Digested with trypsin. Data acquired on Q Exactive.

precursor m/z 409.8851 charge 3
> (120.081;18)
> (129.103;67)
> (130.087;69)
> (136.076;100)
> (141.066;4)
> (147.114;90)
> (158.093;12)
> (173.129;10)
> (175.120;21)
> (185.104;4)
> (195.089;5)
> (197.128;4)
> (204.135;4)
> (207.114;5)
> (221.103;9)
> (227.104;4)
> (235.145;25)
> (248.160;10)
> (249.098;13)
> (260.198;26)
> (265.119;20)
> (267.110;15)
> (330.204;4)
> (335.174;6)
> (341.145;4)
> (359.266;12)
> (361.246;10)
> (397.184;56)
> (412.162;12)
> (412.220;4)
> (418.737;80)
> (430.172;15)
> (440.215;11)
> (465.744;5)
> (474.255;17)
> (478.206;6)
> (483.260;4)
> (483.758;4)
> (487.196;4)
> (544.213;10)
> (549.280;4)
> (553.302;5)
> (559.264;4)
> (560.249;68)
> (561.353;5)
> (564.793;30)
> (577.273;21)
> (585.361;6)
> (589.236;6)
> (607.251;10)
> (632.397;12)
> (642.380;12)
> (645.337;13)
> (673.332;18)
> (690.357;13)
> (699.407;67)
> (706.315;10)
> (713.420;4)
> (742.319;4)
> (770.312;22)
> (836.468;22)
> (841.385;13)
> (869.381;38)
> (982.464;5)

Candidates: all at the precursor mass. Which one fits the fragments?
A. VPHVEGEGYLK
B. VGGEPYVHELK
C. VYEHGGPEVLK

C, namely VYEHGGPEVLK.

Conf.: 0.99
Matched peaks:
129.103  y1-H2O
130.087  y1-NH3
136.076  immonium Y
147.114  y1
195.089  int. HG
227.104  int. PE
235.145  a2
249.098  int. EH-H2O
260.198  y2
265.119  b4(2+)
267.110  int. EH
341.145  int. GGPE
359.266  y3
412.162  int. YEH-H2O
418.737  y8(2+)
430.172  int. YEH
474.255  y9-H2O(2+)
483.260  y9(2+)
483.758  y9(2+) M+1
487.196  int. YEHG
564.793  y10(2+)
585.361  y5
642.380  y6
699.407  y7
836.468  y8
841.385  a8
869.381  b8